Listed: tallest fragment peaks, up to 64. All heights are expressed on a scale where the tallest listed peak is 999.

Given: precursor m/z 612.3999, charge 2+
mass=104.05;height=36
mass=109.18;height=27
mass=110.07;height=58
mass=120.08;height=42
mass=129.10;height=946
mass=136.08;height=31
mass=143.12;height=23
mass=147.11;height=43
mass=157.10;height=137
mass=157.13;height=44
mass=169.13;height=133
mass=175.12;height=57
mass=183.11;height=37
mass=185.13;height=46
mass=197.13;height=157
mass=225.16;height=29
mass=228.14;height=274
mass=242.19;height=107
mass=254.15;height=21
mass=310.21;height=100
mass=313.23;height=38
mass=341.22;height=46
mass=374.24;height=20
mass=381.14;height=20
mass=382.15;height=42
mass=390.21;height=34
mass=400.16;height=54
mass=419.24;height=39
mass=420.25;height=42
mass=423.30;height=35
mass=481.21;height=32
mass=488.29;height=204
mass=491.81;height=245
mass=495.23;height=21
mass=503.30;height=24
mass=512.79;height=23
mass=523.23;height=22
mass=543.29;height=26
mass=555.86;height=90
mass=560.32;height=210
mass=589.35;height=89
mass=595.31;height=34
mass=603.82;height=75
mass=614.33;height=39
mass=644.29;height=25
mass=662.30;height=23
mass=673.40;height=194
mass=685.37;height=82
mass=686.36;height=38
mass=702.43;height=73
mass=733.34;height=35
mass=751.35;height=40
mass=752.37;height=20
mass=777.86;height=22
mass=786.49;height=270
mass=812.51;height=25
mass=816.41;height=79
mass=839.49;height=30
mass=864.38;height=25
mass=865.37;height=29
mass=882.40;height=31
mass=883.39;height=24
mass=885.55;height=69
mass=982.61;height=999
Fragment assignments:
| m/z | ion |
|---|---|
| 175.12 | y(1) |
| 390.21 | y(3) |
| 503.30 | y(4) |
| 560.32 | y(5) |
| 673.40 | y(6) |
| 786.49 | y(7) |
| 885.55 | y(8) |
| 982.61 | y(9) |
| 491.81 | y(9) 2+ |
| 555.86 | y(10) 2+ |
| 242.19 | b(2) |
| 543.29 | y(5)-NH3 |
| 225.16 | b(2)-NH3 |
| 310.21 | internal-PVL |
| 423.30 | internal-PVLL |
Proposed sequence: IKPVLLGLSQR [99%]
Modifications: none
Calculated mass: 1222.7761 Da
Error: +7.4 ppm
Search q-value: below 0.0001
Source protein: Alpha,alpha-trehalose-phosphate synthase [UDP-forming] A (DEACI_1038, A0A8S0Y270)
Organism: Acididesulfobacillus acetoxydans
Measured neutral mass: 1222.785 Da
Likely interfering peptide: EAANHLGLPFR (2+, m/z 612.83): y(3) 419.24, b(5) 523.23, y(5) 589.35, y(6) 702.43, y(7) 839.49

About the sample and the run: The sample originates from Acididesulfobacillus acetoxydans. The sample: strain: DSM 29876; material: cells; medium: anoxic basal medium with glycerol and yeast extract; time: mid-exponential phase; treatment: nitrate as electron acceptor (20 mM nitrate). Proteolysis was carried out with trypsin. These are HCD spectra acquired on Orbitrap Exploris 480.